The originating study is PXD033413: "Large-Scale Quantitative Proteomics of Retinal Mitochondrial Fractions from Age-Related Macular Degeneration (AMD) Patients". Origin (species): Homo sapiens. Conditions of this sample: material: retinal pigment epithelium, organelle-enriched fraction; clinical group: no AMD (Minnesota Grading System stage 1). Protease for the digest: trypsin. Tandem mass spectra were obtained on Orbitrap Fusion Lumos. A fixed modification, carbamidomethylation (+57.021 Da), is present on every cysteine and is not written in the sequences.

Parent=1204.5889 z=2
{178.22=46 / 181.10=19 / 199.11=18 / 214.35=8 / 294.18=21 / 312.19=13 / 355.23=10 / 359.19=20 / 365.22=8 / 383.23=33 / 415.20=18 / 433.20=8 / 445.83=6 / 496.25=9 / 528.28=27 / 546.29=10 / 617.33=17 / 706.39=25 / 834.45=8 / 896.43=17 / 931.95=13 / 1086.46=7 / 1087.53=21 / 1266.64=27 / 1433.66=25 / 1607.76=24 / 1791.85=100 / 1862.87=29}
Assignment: YAPTIAPSPEDGFEVQPLHPDK (90%)
Modified residues: none
Molecular formula: C110H162N26O35
Precursor error: -2.6 ppm
Intensity explained: 81%
Cleavages seen: 10 of 21
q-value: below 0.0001
Precursor neutral mass: 2407.163 Da
Identified fragments:
mz,ion
359.19,y3 +PDK
496.25,y4 +H
706.39,y6 +PL
834.45,y7 +Q
1266.64,y11
1607.76,y14 +PED
1791.85,y16 +PS
896.43,y16++
1862.87,y17 +A
931.95,y17++
1087.53,y20++ +PTI
433.20,b4
546.29,b5 +I
617.33,b6 +A
415.20,b4-H2O
528.28,b5-H2O
181.10,PT-H2O internal
199.11,PT internal
294.18,PTI-H2O internal
312.19,PTI internal
383.23,APTI internal